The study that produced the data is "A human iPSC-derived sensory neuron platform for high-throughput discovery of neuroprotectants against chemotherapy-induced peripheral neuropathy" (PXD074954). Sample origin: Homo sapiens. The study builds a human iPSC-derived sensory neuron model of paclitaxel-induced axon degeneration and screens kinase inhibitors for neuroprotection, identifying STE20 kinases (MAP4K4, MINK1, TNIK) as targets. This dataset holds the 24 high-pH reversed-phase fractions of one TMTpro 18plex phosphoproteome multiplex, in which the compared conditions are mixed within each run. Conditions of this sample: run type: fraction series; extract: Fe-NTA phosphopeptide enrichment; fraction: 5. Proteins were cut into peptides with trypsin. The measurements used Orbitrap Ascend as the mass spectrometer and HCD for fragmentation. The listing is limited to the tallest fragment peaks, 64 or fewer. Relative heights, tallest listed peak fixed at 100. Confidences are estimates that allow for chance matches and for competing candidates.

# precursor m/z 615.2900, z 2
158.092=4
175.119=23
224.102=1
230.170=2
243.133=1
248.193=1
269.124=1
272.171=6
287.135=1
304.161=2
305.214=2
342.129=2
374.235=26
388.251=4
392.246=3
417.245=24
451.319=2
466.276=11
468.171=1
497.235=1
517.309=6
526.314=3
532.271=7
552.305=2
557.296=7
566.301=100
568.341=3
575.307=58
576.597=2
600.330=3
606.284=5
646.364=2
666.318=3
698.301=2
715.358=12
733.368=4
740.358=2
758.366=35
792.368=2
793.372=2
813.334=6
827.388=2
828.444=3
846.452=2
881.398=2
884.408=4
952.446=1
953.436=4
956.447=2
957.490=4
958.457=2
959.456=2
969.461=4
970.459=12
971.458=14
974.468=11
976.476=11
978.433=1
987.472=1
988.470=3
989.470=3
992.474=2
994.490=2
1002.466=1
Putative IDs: {"[TMTpro]-S[Phospho]PEDLER": "99%"}
Precursor mass error: -0.6 ppm
Explained intensity: 49%
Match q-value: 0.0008
Neutral mass: 1228.565 Da
Order taken from the database: P2-E3
Labelled peaks: y1-NH3 158.092, y1 175.119, internal LE 243.133, y2-NH3 287.135, y2 304.161, whole tag 305.214, internal PED 342.129, y3 417.245, y4 532.271, precursor-H3PO4++ 566.301, b3-H3PO4 600.330, precursor-H2O++ 606.284, b3 698.301, b4-H3PO4 715.358, y6-H2O 740.358, y6 758.366, b4 813.334, b5-H3PO4 828.444, b6-H3PO4 957.490